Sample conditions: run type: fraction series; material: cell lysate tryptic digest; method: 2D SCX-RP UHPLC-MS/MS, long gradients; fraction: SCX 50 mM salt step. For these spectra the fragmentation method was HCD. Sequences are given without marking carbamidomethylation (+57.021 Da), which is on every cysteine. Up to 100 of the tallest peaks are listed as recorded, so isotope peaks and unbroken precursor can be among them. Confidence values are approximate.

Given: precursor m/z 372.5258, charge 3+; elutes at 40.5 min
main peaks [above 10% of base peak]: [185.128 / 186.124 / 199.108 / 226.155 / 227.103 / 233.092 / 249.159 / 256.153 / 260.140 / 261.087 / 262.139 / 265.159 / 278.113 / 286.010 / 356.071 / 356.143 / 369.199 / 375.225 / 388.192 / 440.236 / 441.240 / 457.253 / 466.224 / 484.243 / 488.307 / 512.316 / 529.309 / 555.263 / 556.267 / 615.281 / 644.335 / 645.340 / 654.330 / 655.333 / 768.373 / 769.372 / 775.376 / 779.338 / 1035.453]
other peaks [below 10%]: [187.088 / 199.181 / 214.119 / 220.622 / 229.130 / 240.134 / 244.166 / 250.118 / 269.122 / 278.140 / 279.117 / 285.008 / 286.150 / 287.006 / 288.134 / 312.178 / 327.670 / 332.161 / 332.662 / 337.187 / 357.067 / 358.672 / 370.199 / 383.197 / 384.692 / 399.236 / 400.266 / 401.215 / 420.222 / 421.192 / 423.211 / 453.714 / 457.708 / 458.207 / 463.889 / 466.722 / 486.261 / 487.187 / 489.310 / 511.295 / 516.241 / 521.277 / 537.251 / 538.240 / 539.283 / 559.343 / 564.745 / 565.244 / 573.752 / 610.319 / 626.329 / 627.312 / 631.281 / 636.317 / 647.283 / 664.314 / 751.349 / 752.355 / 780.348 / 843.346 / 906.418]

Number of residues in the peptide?
Peptide length = 10 residues.

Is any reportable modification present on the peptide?
Nope.

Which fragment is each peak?
b2	185.128
y4 2+	220.622
y2	312.178
y6 2+	327.670
y3	369.199
y3 M+1	370.199
y7 2+	384.692
y4-NH3	423.211
y4	440.236
y4 M+1	441.240
y8-NH3 2+	457.708
y8-NH3 2+ M+1	458.207
y8 2+	466.224
y8 2+ M+1	466.722
y5-H2O	537.251
y5-NH3	538.240
y5	555.263
y5 M+1	556.267
y6-H2O	636.317
y6	654.330
y6 M+1	655.333
y7-NH3	751.349
y7-NH3 M+1	752.355
y7	768.373
y7 M+1	769.372

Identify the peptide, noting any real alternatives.
* ALYNVDAGHR (secure)